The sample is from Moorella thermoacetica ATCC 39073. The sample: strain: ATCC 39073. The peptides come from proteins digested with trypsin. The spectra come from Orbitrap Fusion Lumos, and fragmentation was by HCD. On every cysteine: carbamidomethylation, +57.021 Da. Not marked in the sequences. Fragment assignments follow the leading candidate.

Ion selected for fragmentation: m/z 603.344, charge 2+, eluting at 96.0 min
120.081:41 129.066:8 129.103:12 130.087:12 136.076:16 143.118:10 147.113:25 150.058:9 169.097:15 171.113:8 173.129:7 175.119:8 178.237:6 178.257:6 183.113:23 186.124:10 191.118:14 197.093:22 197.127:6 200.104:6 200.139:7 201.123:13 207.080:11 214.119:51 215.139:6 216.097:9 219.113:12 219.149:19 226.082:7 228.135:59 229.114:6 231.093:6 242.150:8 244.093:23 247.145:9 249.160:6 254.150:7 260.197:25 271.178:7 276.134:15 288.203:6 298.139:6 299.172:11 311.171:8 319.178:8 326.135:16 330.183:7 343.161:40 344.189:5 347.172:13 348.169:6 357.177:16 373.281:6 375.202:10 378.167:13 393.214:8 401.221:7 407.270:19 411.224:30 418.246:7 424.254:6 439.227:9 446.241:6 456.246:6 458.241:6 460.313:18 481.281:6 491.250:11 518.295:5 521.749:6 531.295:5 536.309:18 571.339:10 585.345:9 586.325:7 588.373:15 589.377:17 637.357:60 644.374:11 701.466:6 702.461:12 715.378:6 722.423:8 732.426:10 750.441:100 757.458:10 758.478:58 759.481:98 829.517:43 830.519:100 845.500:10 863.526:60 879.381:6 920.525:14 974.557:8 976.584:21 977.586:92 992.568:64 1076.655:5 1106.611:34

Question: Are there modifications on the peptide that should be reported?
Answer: No modifications to list.

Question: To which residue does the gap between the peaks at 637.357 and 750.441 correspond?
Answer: That is a gap of 113.084, so it matches leucine or isoleucine (L/I) (residue mass 113.084).

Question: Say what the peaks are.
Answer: immonium F at 120.08 | y1-18 at 129.10 | y1-17 at 130.09 | y1 at 147.11 | a2 at 186.12 | b2-17 at 197.09 | b2 at 214.12 | y2 at 260.20 | b3-17 at 326.14 | b3 at 343.16 | internal NEL at 357.18 | internal TEF at 378.17 | y3 at 407.27 | b4 at 456.25 | internal LTEF at 491.25 | y4-18 at 518.30 | y4 at 536.31 | y5 at 637.36 | y6-18 at 732.43 | y6 at 750.44 | y7 at 863.53 | y8-18 at 974.56 | y8 at 992.57 | y9 at 1106.61

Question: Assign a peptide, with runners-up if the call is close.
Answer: VNELLTEFLK (0.99)

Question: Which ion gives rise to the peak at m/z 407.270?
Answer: You are looking at y3 at m/z 407.270, which corresponds to the last 3 residues (FLK), charge 1+.